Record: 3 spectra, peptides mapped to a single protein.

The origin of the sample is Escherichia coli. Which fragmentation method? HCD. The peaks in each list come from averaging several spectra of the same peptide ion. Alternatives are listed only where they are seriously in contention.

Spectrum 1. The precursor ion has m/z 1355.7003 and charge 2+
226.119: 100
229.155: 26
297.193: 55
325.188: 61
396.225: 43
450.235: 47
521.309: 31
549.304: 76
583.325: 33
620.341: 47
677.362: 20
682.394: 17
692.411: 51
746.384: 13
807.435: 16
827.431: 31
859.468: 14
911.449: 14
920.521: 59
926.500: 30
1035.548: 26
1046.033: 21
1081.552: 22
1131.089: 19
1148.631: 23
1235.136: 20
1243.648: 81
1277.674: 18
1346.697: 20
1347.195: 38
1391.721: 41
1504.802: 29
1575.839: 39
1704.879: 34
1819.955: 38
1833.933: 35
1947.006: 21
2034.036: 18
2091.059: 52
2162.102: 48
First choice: E[Glu->pyro-Glu]IPQVAGSLEEALNELDLDREFLK (0.99)
Explained peaks:
y5 692.41
y6 807.44
y7 920.52
y8 1035.55
y9 1148.63
y10 1277.67
y11 1391.72
y12 1504.80
y13 1575.84
y14 1704.88
y15 1833.93
y16 1947.01
y17 2034.04
y18 2091.06
y18 2+ 1046.03
y19 2162.10
y19 2+ 1081.55
y20 2+ 1131.09
y22 2+ 1243.65
b4 450.24
b5 549.30
b6 620.34
b7 677.36
y22-NH3 2+ 1235.14
b8-H2O 746.38
b9-H2O 859.47
a5 521.31
precursor-H2O 2+ 1346.70
precursor-NH3 2+ 1347.20
internal PQ 226.12
internal PQV 325.19
internal PQVA 396.23

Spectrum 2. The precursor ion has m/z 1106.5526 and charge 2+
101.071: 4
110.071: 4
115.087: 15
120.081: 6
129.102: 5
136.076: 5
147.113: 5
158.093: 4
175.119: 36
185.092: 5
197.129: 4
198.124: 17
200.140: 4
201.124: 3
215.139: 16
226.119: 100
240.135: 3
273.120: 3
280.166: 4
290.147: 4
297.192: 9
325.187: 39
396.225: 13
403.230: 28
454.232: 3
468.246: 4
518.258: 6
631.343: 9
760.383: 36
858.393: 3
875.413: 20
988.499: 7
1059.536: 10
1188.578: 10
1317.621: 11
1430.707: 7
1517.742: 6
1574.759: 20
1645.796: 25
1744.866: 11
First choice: EIPQVAGSLEEALN[Deamidated]ELDLDR (0.99)
Explained peaks:
y1 175.12
y2 290.15
y3 403.23
y4 518.26
y5 631.34
y6 760.38
y7 875.41
y8 988.50
y9 1059.54
y10 1188.58
y11 1317.62
y12 1430.71
y13 1517.74
y14 1574.76
y15 1645.80
y16 1744.87
b4 468.25
y1-NH3 158.09
y2-NH3 273.12
y7-NH3 858.39
a2 215.14
internal PQ-CO 198.12
internal SL 201.12
internal PQ 226.12
internal PQV 325.19
internal PQVA 396.23
Imm-Q 101.07

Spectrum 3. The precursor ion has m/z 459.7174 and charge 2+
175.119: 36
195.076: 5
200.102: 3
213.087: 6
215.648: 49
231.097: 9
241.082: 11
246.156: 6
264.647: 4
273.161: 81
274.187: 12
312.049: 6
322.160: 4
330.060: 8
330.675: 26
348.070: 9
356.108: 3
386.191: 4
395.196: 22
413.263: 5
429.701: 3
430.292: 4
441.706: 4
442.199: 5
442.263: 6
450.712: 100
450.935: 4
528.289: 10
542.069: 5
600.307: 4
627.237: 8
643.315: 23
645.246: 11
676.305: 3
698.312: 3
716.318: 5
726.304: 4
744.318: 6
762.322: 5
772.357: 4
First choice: EEDDRVR (0.99)
Explained peaks:
y1 175.12
y2 274.19
y3 430.29
y4 2+ 273.16
y5 2+ 330.68
y6 2+ 395.20
b5 645.25
b6 744.32
y3-NH3 413.26
y4-NH3 528.29
y4-NH3 2+ 264.65
y5-NH3 643.32
y5-NH3 2+ 322.16
y6-NH3 772.36
y6-H2O 2+ 386.19
b2-H2O 241.08
b3-H2O 356.11
b5-H2O 627.24
b6-H2O 726.30
a2 231.10
a6 716.32
precursor-H2O 2+ 450.71

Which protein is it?
Glutamine synthetase (glnA, P0A9C5).

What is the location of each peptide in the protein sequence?
EIPQVAGSLEEALNELDLDR (407-426), EIPQVAGSLEEALNELDLDREFLK (407-430), EEDDRVR (449-455).

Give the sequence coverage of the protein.
Coverage 7% (31/469 residues).